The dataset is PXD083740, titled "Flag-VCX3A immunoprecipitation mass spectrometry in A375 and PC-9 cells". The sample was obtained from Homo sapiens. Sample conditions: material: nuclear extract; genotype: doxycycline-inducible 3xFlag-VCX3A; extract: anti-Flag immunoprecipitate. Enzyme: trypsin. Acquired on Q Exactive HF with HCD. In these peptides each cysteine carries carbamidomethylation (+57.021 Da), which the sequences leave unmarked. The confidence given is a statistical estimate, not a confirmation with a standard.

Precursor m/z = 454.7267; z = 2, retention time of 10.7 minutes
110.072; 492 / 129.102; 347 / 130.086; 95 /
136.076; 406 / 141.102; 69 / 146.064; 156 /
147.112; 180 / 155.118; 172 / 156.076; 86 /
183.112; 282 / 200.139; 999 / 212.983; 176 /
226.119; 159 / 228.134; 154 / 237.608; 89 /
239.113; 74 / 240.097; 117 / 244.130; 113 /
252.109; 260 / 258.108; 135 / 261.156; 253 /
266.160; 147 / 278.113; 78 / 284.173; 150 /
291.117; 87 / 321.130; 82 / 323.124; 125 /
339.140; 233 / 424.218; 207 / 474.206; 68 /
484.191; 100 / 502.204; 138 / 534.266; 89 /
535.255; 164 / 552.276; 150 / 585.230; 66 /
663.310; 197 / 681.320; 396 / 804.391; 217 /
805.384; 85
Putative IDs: {"NLEQYNK": "99%"}
Error: -1.2 ppm
Explained intensity: 54%
Bonds covered: 5 of 6
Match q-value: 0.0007
Source protein: Structural maintenance of chromosomes protein 3 (SMC3, Q9UQE7)
Protein positions: 430-436
Organism: Homo sapiens
Residues whose order the peaks leave open: N1-L2
Peak assignments:
* 129.102 = y1-H2O
* 130.086 = y1-NH3
* 136.076 = immonium Y
* 147.112 = y1
* 200.139 = a2
* 228.134 = b2
* 240.097 = int(EQ-H2O)
* 244.130 = y2-NH3
* 258.108 = int(EQ)
* 261.156 = y2
* 278.113 = int(YN)
* 424.218 = y3
* 534.266 = y4-H2O
* 535.255 = y4-NH3
* 552.276 = y4
* 663.310 = y5-H2O
* 681.320 = y5